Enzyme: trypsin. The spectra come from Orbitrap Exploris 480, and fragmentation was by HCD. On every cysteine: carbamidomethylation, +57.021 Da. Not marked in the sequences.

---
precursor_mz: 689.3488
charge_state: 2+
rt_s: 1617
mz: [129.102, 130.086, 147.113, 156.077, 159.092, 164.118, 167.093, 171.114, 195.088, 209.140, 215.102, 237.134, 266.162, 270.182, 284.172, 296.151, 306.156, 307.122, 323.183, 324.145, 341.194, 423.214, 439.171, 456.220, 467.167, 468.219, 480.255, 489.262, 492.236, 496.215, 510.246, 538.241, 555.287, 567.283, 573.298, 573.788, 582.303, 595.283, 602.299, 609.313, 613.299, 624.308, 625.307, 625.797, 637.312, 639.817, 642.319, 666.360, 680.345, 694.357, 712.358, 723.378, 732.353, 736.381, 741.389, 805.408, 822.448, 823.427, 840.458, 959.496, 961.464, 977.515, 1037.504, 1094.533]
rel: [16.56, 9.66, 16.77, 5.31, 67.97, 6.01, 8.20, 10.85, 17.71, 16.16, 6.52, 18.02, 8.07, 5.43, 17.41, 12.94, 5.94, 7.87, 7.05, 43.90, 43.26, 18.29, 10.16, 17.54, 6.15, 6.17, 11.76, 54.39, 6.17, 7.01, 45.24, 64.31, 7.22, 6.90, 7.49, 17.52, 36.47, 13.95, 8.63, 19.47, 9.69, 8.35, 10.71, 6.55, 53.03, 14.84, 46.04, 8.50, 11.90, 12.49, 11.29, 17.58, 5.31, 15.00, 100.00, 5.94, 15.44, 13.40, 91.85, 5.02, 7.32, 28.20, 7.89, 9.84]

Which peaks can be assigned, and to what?
129.102 y1-H2O, 130.086 y1-NH3, 147.113 y1, 159.092 Imm-W, 167.093 GH-CO internal, 195.088 GH internal, 209.140 HV-CO internal, 215.102 b2, 237.134 HV internal, 266.162 y2-H2O, 284.172 y2, 296.151 WH-CO internal, 323.183 y3-H2O, 324.145 WH internal, 341.194 y3, 423.214 WHV internal, 439.171 DWH internal, 456.220 y4, 480.255 y9-H2O^2+, 489.262 y9^2+, 510.246 b9-H2O^2+, 538.241 b4, 555.287 y5, 573.298 y10-H2O^2+, 573.788 y10-NH3^2+, 582.303 y10^2+, 609.313 a5, 624.308 y6-H2O, 637.312 b5, 639.817 y11^2+, 642.319 y6, 680.345 precursor-H2O^2+, 723.378 y7-H2O, 736.381 b6, 741.389 y7, 805.408 b7-H2O, 822.448 y8-H2O, 823.427 y8-NH3, 840.458 y8, 959.496 y9-H2O, 977.515 y9, 1037.504 b9, 1094.533 b10

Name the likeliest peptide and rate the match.
VDWHVVSVDGHK [99%]